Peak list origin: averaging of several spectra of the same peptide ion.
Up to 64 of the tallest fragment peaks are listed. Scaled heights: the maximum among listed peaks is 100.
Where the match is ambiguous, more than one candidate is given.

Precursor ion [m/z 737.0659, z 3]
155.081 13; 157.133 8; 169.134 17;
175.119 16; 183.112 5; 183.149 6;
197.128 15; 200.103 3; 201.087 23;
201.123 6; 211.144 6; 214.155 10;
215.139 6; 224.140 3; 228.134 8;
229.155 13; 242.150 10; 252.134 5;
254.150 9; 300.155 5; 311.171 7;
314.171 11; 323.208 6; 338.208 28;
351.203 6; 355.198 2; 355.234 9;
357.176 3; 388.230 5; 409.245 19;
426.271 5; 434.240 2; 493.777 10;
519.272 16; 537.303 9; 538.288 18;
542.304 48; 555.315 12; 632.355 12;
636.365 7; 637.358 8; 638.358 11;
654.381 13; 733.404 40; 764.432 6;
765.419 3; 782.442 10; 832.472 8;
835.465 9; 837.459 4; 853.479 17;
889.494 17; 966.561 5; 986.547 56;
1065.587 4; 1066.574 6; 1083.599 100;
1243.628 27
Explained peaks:
155.081,internal-PG
175.119,y1
183.112,internal-VT-H2O
197.128,internal-TI-H2O
200.103,internal-QA
201.087,internal-AE
201.123,internal-VT
214.155,a2
215.139,internal-TI
224.140,b2-H2O
228.134,internal-VQ
242.150,b2
252.134,internal-PPG
254.150,internal-PGV
300.155,internal-AEV
314.171,internal-LAE
338.208,b3-NH3
351.203,internal-PPGV
355.198,internal-PGVT
355.234,b3
357.176,internal-EVQ
388.230,y3
409.245,b4-NH3
426.271,b4
493.777,y9 2+
519.272,y4
537.303,b5-H2O
538.288,b5-NH3
542.304,y10 2+
555.315,b5
632.355,y5
637.358,b6-NH3
654.381,b6
733.404,y6
764.432,b7-H2O
765.419,b7-NH3
782.442,b7
832.472,y7
835.465,b8-H2O
853.479,b8
889.494,y8
966.561,b9
986.547,y9
1065.587,y10-H2O
1066.574,y10-NH3
1083.599,y10
1243.628,y11
Proposed sequence: QLLAEVQAIC[Carbamidomethyl]PPGVTIMNVR, 0.99
Chemical formula: C96H165N27O28S2
Theoretical neutral mass: 2208.1759 Da
Share of listed intensity explained: 88%
Cleavages seen: 17 of 19
Order not shown by the fragments: Q1-L2, N18-V19

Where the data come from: Species of origin: Escherichia coli. Which fragmentation method? HCD.